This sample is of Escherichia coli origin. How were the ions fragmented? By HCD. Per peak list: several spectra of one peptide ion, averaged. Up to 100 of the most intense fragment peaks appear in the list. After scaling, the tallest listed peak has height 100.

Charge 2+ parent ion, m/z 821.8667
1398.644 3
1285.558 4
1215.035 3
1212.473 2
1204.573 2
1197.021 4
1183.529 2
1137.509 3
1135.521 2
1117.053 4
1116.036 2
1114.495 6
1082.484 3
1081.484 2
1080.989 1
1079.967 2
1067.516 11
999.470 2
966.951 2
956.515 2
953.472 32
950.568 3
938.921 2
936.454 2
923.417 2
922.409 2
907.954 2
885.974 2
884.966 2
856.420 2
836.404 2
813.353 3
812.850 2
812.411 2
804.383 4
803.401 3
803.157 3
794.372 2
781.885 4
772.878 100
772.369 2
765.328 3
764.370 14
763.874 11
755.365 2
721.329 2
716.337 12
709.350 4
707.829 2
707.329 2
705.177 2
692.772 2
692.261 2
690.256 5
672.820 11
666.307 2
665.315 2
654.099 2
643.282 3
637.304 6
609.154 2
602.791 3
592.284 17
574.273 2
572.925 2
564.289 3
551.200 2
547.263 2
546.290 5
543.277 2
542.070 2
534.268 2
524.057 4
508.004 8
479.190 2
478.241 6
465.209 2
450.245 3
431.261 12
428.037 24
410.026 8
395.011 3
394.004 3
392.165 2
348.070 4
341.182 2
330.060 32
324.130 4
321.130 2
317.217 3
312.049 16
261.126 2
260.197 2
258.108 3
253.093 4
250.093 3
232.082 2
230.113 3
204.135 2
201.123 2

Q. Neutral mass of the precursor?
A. 1641.719 Da [(m/z − 1.00728) × 2].

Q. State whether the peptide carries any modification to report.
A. Yes. Modification list: phosphorylation on S4.

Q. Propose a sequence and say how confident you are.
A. ISAS(+79.97)HNPFYDNGIK
Match confidence: 0.99

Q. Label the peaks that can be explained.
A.
- 260.197: y2
- 317.217: y3
- 431.261: y4
- 546.290: y5
- 709.350: y6
- 856.420: y7
- 953.472: y8
- 1067.516: y9
- 1204.573: y10
- 602.791: y10²⁺
- 765.328: y13²⁺
- 201.123: b2
- 690.256: b6
- 1212.473: b10
- 936.454: y8-NH3
- 637.304: y11-H3PO4²⁺
- 672.820: y12-H3PO4²⁺
- 716.337: y13-H3PO4²⁺
- 341.182: b4-H3PO4
- 478.241: b5-H3PO4
- 592.284: b6-H3PO4
- 836.404: b8-H3PO4
- 999.470: b9-H3PO4
- 1114.495: b10-H3PO4
- 1285.558: b12-H3PO4
- 643.282: b12-H3PO4²⁺
- 1398.644: b13-H3PO4
- 772.878: prec-H3PO4²⁺
- 813.353: prec-NH3²⁺

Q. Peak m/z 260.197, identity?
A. The ion at m/z 260.197 is y2, corresponding to the last 2 residues (IK), charge 1+.

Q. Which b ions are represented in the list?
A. b2, b6 and b10.